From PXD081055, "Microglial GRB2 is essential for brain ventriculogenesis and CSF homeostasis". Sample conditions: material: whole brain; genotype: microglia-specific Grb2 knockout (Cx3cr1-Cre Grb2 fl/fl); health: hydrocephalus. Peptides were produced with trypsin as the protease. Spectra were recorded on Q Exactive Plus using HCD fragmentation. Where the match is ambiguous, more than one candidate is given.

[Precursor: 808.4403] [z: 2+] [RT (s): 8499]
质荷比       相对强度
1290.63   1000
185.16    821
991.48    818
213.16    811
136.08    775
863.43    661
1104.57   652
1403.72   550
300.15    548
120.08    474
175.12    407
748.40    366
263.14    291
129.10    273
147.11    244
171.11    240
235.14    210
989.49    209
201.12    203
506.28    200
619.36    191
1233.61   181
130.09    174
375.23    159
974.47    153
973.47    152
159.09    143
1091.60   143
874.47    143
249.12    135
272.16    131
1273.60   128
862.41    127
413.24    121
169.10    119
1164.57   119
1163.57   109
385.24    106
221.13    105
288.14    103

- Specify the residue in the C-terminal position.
  It is arginine (R).

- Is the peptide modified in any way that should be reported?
  No, there is none to report.

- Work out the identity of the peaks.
  171.11 is LG internal | 175.12 is y1 | 185.16 is a2 | 201.12 is TV internal | 213.16 is b2 | 300.15 is LGE internal | 375.23 is y3 | 413.24 is LGEL internal | 506.28 is y4 | 619.36 is y5 | 748.40 is y6 | 863.43 is y7 | 973.47 is y8-H2O | 974.47 is y8-NH3 | 991.48 is y8 | 1104.57 is y9 | 1233.61 is y10 | 1273.60 is y11-NH3 | 1290.63 is y11 | 1403.72 is y12

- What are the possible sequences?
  {"LVLGELQDELMTVR": "99%"}

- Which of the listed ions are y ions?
  y1, y3, y4, y5, y6, y7, y8, y9, y10, y11 and y12.

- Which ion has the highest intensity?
  The m/z 1290.63 peak is y11, meaning the last 11 residues (GELQDELMTVR), charge 1+.